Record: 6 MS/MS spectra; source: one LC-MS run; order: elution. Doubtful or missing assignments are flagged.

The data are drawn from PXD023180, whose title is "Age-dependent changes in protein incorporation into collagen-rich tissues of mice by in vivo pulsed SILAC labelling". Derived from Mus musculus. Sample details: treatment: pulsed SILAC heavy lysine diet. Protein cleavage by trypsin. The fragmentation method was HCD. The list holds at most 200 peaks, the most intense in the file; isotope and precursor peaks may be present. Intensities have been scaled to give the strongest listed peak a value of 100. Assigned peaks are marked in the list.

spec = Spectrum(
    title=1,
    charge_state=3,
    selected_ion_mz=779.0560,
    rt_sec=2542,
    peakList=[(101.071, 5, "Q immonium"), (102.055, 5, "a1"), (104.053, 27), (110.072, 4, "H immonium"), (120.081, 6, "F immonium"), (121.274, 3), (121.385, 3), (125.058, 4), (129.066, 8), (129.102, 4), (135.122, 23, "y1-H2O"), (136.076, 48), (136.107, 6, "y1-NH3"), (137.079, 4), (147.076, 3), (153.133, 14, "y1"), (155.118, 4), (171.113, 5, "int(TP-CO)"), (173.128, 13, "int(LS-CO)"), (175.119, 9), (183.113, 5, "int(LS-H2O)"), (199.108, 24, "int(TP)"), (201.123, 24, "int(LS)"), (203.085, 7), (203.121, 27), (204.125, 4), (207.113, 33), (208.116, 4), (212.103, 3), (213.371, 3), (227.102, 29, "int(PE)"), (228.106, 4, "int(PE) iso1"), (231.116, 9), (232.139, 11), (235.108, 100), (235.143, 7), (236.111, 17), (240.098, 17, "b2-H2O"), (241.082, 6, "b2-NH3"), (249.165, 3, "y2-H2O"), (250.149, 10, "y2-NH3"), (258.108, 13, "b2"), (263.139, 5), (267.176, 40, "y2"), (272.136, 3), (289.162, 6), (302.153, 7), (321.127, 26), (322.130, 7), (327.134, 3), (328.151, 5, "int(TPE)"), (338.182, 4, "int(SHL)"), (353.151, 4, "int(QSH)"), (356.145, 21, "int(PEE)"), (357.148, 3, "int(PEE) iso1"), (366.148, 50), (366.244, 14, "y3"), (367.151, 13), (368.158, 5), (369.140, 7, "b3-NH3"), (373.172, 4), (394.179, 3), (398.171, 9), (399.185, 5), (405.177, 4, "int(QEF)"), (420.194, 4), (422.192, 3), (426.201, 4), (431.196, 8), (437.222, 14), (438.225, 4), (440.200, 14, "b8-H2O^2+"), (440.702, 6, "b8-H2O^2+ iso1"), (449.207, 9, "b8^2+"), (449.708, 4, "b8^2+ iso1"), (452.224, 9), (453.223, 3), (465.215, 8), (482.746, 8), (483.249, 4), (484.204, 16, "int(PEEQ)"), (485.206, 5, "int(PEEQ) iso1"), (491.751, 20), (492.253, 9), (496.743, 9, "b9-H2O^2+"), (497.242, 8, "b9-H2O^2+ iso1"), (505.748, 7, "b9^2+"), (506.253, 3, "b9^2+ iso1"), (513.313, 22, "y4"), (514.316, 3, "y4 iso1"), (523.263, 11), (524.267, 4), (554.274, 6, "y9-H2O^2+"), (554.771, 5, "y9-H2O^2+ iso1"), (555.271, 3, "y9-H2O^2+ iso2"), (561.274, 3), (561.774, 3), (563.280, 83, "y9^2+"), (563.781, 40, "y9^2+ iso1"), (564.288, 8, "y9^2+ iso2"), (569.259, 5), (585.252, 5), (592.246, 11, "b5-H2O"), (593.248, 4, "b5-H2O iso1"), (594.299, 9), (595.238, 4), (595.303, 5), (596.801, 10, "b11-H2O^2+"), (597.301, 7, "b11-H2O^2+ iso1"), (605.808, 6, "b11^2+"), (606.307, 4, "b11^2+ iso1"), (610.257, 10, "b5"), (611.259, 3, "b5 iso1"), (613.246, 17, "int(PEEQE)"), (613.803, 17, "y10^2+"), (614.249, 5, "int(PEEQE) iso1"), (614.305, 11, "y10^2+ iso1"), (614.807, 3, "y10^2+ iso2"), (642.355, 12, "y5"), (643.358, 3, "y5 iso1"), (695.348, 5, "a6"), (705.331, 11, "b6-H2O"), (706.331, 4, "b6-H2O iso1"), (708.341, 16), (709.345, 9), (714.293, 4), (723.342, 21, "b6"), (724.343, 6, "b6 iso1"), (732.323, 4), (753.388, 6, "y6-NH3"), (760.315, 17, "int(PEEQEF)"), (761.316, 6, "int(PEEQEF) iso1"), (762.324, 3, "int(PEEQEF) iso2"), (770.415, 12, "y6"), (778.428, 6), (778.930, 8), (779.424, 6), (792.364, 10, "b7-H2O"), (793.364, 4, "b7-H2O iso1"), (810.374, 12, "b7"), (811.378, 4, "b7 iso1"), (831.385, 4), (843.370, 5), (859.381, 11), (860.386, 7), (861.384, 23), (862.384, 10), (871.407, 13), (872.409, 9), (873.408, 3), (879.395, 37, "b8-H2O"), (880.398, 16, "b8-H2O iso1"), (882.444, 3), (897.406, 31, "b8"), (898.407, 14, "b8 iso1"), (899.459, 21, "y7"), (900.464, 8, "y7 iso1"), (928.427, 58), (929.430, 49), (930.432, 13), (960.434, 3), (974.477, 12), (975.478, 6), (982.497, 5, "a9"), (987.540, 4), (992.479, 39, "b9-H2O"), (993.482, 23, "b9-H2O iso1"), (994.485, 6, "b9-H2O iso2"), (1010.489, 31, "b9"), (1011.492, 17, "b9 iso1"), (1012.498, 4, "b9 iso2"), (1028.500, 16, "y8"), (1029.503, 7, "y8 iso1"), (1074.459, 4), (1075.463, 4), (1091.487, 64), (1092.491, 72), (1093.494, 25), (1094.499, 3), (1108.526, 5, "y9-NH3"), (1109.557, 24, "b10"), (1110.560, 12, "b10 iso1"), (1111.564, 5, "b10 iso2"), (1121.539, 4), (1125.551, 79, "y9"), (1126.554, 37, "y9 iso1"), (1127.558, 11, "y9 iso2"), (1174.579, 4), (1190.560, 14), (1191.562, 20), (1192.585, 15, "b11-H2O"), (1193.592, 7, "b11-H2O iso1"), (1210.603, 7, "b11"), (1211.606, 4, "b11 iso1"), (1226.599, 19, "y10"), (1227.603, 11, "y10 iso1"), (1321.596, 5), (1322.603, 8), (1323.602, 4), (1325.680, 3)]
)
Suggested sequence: EQQSHLSSIVTPEEQEFVNK[Label:13C(6)] - 99%
Elemental formula: C94[13C]6H157N27O37 | Mass error: +1.1 ppm | Intensity explained: 53% | Cleavages seen: 16 of 19 | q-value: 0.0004 | Order not shown by the fragments: E1-Q2, Q3-H5

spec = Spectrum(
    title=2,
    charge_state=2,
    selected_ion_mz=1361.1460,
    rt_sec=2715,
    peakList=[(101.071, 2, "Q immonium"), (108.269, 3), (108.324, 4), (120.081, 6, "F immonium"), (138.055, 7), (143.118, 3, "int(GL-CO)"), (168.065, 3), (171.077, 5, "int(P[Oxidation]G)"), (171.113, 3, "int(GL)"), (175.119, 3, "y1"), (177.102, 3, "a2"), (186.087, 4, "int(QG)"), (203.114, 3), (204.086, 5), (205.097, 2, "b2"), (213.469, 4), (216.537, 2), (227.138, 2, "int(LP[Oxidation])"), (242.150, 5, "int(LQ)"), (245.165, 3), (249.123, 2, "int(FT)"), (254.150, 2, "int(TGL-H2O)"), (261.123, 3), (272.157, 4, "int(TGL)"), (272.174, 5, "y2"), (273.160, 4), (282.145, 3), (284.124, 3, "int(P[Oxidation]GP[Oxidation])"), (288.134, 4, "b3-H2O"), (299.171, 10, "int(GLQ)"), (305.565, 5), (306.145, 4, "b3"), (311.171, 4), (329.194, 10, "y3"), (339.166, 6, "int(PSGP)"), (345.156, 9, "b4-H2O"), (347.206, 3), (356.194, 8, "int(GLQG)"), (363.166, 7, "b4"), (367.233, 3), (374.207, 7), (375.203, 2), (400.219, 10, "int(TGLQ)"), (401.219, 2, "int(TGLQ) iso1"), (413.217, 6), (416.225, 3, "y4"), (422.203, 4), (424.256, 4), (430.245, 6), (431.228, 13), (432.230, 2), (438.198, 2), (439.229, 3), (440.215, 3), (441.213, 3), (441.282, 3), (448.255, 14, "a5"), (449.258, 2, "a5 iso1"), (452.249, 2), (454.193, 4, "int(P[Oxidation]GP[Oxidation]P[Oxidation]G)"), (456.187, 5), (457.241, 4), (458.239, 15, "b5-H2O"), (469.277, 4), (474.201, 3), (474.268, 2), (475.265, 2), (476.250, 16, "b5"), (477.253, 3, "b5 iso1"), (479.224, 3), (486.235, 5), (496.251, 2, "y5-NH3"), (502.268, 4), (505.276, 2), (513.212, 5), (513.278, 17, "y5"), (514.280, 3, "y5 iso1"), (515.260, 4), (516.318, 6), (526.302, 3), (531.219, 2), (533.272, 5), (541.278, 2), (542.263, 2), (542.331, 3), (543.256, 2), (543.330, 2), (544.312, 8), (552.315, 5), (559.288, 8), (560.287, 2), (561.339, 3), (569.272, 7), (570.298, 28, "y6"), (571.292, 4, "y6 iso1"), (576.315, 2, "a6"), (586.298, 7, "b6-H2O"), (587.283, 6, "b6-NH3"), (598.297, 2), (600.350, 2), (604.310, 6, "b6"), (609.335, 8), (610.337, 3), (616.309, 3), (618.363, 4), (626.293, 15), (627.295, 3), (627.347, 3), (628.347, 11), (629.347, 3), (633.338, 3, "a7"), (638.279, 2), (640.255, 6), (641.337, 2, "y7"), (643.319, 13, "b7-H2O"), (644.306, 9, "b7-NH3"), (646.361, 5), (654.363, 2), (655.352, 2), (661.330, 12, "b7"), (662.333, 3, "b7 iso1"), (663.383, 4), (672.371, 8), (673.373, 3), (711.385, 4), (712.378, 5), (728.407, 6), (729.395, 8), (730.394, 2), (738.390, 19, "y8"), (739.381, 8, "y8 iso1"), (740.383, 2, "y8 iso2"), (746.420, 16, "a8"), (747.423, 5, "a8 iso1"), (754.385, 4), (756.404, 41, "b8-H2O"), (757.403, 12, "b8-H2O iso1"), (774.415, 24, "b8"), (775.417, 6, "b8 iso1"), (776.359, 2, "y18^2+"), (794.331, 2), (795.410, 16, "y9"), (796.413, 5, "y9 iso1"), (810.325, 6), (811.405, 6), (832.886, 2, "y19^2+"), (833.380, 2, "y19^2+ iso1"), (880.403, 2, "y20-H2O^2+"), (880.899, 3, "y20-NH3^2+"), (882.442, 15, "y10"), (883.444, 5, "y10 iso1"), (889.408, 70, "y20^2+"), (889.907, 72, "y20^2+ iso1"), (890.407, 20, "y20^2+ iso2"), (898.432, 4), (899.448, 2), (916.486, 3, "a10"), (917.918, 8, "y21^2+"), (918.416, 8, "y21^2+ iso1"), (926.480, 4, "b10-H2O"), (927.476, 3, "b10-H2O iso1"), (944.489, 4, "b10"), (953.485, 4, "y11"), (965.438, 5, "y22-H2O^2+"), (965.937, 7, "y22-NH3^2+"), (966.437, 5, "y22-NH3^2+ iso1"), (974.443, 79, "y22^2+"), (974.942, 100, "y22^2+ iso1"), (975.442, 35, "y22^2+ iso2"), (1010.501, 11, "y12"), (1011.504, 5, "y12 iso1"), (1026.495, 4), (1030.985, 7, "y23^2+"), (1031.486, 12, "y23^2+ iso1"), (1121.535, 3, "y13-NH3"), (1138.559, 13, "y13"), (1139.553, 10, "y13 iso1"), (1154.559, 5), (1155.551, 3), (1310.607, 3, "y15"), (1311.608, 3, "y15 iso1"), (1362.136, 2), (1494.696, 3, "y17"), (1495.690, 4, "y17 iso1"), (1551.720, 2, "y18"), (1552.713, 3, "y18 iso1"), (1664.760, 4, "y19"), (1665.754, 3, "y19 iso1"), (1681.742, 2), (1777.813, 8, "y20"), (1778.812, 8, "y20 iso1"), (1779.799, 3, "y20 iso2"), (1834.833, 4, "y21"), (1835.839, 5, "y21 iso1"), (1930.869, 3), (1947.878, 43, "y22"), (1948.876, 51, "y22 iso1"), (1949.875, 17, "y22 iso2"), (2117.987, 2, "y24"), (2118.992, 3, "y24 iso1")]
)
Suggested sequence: GFTGLQGLP[Oxidation]GP[Oxidation]P[Oxidation]GPSGDQGASGPAGPSGPR - 55% or GFTGLQGLP[Oxidation]GPP[Oxidation]GP[Oxidation]SGDQGASGPAGPSGPR - 15%

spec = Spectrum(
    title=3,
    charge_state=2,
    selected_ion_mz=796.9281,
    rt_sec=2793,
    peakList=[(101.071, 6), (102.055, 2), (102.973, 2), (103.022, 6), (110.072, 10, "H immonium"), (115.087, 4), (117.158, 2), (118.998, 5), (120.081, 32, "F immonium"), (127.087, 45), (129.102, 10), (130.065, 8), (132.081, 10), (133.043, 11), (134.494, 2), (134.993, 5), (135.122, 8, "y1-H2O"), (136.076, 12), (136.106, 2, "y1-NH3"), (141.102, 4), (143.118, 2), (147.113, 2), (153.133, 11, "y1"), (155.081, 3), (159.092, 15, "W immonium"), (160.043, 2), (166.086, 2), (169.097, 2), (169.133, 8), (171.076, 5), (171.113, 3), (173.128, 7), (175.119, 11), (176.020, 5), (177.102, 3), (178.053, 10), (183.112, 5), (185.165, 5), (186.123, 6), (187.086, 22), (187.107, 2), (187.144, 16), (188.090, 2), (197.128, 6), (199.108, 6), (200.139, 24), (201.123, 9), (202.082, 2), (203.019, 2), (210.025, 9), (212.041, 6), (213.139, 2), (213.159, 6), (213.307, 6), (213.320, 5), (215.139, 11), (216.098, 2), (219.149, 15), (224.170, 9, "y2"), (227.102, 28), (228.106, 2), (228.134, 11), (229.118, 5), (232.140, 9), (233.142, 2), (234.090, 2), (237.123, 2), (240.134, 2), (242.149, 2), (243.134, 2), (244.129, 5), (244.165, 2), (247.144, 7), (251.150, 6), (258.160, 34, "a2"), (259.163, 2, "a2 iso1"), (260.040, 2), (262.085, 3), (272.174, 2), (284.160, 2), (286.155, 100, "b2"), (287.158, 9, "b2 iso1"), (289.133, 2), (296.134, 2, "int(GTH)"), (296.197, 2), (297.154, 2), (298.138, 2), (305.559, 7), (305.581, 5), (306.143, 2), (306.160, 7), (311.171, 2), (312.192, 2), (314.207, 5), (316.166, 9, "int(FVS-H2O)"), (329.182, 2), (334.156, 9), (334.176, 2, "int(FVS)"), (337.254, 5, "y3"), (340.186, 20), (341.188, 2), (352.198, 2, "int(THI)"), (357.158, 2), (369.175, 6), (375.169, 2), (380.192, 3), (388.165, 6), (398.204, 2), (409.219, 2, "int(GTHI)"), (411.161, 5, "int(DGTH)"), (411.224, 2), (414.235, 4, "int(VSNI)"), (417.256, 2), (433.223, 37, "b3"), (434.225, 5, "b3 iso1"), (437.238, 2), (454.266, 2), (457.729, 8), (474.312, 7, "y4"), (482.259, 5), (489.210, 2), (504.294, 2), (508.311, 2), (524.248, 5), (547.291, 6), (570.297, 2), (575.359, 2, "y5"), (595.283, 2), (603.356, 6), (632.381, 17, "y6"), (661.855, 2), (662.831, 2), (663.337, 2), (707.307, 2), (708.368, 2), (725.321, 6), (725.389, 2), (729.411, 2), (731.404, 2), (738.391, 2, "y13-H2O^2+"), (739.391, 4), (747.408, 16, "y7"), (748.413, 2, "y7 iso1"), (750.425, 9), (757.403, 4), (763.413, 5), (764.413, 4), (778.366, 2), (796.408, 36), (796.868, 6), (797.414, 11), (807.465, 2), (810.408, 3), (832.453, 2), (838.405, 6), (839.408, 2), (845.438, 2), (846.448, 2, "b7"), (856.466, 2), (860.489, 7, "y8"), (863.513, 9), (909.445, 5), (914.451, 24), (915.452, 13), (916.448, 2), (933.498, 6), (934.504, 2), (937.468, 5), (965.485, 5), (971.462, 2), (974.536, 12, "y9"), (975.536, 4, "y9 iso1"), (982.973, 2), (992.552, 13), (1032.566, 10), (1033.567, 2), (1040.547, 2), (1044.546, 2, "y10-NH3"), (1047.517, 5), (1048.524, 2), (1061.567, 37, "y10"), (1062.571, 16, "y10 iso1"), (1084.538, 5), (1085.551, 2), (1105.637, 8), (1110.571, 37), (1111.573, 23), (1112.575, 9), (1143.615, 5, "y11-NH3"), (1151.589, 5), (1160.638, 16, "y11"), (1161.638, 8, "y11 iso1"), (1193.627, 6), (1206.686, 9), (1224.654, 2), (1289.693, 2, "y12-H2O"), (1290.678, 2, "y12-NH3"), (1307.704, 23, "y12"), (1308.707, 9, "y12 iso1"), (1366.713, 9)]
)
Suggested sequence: VWFVSNIDGTHIAK[Label:13C(6)] - 99%
Elemental formula: C68[13C]6H111N19O20 | Mass error: -2.4 ppm | Intensity explained: 34% | Cleavages seen: 12 of 13 | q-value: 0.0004 | Order not shown by the fragments: V1-W2

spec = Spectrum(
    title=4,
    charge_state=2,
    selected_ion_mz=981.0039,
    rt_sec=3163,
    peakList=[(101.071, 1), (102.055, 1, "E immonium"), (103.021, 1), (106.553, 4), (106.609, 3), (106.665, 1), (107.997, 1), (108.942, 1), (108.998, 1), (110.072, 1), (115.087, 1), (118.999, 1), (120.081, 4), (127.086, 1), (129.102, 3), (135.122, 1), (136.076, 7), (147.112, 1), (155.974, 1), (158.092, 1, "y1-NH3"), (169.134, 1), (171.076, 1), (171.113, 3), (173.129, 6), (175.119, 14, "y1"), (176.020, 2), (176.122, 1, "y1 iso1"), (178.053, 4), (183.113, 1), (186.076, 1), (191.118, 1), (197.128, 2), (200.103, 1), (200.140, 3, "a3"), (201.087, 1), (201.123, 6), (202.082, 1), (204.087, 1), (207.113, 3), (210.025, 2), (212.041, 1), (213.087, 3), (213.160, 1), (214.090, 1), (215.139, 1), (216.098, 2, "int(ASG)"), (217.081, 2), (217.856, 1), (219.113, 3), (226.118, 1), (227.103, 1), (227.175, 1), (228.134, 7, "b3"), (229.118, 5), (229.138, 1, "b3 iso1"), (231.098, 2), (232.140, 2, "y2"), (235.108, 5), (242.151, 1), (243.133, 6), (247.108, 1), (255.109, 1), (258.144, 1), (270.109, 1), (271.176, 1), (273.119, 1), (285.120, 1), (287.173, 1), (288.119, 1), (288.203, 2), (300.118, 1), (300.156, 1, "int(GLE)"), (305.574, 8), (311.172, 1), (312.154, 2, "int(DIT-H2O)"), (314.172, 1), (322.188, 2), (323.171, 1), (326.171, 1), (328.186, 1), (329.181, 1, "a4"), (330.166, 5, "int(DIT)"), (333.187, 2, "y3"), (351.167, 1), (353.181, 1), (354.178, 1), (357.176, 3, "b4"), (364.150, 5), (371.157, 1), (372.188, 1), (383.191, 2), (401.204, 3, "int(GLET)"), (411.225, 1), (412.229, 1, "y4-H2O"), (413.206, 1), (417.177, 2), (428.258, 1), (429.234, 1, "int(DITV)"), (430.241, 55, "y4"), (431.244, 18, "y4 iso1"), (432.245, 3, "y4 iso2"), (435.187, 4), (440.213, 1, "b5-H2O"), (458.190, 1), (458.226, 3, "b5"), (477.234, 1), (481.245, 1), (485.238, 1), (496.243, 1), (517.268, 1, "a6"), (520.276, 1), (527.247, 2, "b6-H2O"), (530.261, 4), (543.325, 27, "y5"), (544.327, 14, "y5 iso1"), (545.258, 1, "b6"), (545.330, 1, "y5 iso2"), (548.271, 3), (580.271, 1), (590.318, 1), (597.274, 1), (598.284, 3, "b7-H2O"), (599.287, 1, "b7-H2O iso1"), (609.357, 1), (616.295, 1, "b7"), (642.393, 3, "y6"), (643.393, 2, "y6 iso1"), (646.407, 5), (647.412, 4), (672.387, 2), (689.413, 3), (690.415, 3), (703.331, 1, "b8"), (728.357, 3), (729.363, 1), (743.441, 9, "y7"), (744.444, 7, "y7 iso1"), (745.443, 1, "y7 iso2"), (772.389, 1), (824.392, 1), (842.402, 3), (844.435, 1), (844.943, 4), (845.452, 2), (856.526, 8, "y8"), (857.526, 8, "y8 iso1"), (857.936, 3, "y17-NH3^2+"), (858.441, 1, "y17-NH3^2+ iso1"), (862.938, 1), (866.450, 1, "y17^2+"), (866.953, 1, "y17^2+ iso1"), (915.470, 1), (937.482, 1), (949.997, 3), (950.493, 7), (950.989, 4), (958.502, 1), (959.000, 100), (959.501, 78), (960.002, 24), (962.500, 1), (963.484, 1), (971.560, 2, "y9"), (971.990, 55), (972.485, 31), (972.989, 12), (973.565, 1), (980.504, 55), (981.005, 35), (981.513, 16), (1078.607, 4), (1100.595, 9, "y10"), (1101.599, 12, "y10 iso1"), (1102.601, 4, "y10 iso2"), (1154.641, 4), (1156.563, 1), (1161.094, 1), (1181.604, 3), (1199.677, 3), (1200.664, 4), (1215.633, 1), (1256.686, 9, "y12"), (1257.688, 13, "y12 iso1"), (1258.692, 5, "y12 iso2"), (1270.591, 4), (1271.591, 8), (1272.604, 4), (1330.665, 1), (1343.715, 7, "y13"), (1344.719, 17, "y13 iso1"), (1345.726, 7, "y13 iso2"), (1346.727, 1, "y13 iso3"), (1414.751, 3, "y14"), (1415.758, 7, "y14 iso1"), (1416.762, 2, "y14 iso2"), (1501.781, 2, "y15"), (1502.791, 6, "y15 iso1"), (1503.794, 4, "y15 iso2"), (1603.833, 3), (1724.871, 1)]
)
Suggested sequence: GGLETSASGVEDITVLPTGR with an M+2 precursor - 99%
Elemental formula: C82H139N23O32 | Intensity explained: 33% | Cleavages seen: 16 of 19 | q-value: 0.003 | Order not shown by the fragments: G1-L3, G9-V10

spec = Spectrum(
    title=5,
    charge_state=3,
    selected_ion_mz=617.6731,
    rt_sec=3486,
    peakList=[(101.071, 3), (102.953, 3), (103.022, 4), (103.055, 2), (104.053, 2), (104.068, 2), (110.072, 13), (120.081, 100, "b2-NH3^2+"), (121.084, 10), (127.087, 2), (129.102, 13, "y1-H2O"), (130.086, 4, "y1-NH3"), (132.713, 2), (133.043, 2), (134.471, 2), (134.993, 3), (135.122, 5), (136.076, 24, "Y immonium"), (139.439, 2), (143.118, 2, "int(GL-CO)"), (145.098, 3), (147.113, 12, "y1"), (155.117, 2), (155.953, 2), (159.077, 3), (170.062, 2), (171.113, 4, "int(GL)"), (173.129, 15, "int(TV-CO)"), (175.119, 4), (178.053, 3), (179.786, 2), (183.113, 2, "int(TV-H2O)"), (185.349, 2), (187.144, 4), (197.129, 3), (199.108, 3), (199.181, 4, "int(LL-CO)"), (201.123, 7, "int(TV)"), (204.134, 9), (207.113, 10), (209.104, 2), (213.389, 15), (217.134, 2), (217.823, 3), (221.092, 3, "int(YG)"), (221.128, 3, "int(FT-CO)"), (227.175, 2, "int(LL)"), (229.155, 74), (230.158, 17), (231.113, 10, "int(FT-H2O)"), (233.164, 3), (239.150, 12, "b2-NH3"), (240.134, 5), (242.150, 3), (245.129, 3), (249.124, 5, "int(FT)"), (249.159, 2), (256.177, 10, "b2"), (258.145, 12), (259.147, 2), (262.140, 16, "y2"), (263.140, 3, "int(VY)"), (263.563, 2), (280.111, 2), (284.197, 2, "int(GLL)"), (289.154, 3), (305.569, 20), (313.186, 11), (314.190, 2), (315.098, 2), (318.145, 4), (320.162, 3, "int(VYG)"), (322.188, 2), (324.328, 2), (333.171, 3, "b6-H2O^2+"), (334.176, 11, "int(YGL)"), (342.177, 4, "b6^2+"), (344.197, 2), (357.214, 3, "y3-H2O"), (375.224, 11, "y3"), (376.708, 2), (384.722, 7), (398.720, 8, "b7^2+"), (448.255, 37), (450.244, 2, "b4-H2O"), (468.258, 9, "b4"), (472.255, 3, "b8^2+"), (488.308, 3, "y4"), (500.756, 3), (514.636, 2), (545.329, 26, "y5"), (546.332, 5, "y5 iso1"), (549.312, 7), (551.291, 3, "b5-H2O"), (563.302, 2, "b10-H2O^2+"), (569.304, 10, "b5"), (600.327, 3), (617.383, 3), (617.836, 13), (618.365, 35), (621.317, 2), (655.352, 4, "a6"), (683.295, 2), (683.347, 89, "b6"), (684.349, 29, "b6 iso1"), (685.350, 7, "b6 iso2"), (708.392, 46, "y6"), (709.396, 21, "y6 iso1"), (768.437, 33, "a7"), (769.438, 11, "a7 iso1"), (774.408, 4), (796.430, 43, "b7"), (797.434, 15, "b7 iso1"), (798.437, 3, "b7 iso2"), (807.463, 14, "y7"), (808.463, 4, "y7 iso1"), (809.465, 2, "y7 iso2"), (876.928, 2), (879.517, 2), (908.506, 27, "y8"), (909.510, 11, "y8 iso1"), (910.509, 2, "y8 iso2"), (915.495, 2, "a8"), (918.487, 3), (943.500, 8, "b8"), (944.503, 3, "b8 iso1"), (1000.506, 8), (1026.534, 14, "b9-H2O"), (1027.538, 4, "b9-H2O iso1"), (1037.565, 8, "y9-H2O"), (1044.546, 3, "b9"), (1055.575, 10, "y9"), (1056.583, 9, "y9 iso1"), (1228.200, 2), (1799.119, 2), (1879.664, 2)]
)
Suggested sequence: VRPDTNIFTVYGLLDK - 99%
Elemental formula: C85H135N21O25 | Mass error: +2.0 ppm | Intensity explained: 64% | Cleavages seen: 13 of 15 | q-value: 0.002 | Specificity: one end was not made by the enzyme | Order not shown by the fragments: V1-R2, P3-D4

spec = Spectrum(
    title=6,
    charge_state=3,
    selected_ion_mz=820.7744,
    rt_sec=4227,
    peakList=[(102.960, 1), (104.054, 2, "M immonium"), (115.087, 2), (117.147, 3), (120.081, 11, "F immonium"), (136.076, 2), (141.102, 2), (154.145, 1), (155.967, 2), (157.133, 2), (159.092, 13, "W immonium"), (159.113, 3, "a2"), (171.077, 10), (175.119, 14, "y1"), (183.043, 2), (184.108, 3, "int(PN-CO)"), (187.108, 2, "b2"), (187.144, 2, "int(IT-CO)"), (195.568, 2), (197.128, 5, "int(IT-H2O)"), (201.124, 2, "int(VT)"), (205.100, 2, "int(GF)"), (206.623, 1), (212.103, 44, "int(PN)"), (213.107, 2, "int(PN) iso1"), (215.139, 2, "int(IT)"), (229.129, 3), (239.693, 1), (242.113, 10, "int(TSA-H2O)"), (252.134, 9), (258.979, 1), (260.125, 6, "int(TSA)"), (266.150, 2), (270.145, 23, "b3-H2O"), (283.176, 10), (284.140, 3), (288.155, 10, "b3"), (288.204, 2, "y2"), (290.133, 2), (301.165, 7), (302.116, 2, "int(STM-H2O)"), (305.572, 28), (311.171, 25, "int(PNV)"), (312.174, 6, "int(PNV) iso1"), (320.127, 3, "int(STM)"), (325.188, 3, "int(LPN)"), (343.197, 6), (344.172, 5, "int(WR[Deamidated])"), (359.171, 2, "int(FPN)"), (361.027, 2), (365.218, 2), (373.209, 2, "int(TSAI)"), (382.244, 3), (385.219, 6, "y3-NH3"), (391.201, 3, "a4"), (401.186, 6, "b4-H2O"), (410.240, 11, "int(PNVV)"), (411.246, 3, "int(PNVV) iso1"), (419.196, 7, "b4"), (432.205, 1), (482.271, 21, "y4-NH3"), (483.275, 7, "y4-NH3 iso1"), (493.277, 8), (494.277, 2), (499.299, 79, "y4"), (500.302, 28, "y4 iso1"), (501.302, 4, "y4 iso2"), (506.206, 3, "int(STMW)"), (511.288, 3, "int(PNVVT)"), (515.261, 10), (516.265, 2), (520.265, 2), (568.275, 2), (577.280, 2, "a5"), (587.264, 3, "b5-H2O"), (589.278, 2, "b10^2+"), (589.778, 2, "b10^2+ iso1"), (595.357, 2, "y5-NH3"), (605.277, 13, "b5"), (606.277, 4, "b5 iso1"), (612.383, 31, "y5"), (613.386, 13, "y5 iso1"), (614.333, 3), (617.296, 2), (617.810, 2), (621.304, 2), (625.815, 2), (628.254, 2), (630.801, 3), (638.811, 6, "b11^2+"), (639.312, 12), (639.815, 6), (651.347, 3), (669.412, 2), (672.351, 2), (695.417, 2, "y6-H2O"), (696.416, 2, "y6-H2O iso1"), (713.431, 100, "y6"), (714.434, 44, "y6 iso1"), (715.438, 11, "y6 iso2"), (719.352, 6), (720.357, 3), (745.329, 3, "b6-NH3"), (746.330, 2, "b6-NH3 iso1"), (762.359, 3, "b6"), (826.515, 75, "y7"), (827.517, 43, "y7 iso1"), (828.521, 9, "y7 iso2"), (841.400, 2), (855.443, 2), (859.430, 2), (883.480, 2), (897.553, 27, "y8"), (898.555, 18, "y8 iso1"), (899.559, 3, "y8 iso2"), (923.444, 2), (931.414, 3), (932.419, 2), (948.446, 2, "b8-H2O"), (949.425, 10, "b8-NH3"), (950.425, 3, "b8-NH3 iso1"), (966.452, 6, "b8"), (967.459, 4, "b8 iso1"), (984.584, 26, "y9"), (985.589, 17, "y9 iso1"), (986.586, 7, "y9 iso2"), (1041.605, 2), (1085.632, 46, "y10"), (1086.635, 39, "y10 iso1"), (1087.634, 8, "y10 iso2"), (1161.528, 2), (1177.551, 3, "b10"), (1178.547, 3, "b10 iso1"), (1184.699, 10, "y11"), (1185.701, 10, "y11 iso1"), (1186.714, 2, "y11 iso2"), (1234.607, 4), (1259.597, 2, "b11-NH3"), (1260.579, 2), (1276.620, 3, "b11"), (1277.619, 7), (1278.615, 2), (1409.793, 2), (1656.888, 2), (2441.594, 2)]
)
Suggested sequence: VSTMWR[Deamidated]GFPNVVTSAITLPNIR - 90%
Elemental formula: C111H178N30O31S | Mass error: +0.8 ppm | Intensity explained: 82% | Cleavages seen: 17 of 21 | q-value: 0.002 | Order not shown by the fragments: V1-S2, G7-F8, P9-N10, P19-N20